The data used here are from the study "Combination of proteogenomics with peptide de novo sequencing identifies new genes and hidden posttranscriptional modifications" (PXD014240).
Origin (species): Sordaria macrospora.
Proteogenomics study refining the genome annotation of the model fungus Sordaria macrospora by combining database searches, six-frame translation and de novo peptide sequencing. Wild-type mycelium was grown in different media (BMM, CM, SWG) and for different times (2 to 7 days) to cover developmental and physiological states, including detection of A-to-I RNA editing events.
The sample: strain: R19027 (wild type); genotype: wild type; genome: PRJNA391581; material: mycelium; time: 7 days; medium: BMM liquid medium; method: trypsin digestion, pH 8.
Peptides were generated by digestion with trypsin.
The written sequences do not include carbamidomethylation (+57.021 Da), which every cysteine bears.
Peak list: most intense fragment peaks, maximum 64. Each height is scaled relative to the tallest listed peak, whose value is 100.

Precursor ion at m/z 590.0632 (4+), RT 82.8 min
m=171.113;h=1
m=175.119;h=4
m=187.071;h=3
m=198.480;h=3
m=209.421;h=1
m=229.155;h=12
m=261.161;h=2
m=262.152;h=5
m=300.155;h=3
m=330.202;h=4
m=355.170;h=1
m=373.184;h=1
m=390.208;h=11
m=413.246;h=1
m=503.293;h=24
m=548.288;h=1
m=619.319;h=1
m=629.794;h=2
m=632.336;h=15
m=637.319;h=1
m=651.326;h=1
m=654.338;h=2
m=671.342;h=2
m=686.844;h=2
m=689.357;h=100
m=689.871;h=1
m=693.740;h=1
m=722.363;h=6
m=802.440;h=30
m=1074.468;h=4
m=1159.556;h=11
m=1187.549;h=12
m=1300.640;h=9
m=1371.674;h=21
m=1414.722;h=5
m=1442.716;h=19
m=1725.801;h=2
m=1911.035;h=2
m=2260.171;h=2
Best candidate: KATLDM[Oxidation]HM[Oxidation]NILAAILGEIQSR (99%)
Modifications: oxidation on M6 and oxidation on M8
Calculated mass: 2356.2243 Da
Matched intensity: 85%
Backbone bonds with an ion: 12 of 20
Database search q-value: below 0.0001
Protein: SLY1 protein (SMACR_07829, A0A8S8ZNL5)
Precursor neutral mass: 2356.224 Da
Identified fragments: y6 = 689.357; y7 = 802.440; y4 = 503.293; b12 = 1371.674; b13 = 1442.716; y5 = 632.336; b10 = 1187.549; a10 = 1159.556; y3 = 390.208; b11 = 1300.640; a13 = 1414.722; y2 = 262.152; y1 = 175.119; b9 = 1074.468; internal LGE = 300.155; internal GE = 187.071; y6-H2O = 671.342; y3-NH3 = 373.184; internal LG = 171.113